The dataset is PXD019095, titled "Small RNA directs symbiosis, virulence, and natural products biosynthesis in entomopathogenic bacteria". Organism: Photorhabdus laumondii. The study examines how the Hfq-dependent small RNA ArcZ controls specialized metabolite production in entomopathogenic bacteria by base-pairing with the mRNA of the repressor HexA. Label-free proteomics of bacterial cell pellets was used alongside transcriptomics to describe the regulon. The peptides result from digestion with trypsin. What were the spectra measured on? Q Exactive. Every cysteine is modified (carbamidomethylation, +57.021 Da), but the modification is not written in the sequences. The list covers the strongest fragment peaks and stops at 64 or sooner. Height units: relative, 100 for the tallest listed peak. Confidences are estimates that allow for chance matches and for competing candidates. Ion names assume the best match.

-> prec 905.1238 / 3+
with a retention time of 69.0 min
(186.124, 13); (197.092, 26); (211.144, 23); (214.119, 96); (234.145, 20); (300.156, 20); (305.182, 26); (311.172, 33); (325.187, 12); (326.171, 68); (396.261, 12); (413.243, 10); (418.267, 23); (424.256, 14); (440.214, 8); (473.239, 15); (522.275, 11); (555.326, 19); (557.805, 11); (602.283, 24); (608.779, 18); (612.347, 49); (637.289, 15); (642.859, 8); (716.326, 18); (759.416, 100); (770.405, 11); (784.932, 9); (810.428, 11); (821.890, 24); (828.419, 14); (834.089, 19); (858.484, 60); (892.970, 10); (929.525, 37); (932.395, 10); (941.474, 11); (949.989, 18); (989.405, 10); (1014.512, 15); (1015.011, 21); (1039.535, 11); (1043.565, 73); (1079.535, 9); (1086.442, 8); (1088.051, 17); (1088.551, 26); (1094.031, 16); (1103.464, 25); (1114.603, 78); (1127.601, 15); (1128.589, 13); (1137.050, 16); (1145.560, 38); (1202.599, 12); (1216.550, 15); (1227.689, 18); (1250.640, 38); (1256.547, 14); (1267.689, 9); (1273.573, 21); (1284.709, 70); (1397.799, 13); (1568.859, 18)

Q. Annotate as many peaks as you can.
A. 234.15 = y2 +SK, 305.18 = y3 +A, 418.27 = y4 +L, 555.33 = y5 +H, 612.35 = y6 +G, 759.42 = y7 +F, 858.48 = y8 +V, 929.53 = y9 +A, 1043.57 = y10 +N, 1114.60 = y11 +A, 557.81 = y11^2, 1227.69 = y12 +L, 1284.71 = y13 +G, 642.86 = y13^2, 1397.80 = y14 +L, 1568.86 = y16 +GN, 784.93 = y16^2, 892.97 = y18^2 +SE, 949.99 = y19^2 +N, 1014.51 = y20^2 +E, 1088.05 = y21^2 +F, 1145.56 = y22^2 +D, 1250.64 = y24^2 +PI, 834.09 = y24^3, 214.12 = b2 +VN, 311.17 = b3 +P, 424.26 = b4 +I, 1267.69 = y13-NH3, 941.47 = y19-NH3^2, 1079.54 = y21-NH3^2, 1137.05 = y22-NH3^2, 197.09 = b2-NH3, 186.12 = a2, 396.26 = a4, 211.14 = int. PI, 325.19 = int. NPI, 326.17 = int. PID, 440.21 = int. NPID, 473.24 = int. PIDF, 602.28 = int. PIDFE, 716.33 = int. PIDFEN, 1015.01 = y20^2 isotope, 1088.55 = y21^2 isotope

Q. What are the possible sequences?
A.
1. VNPIDFENSEGNLGLANAVFGHLASK - 0.99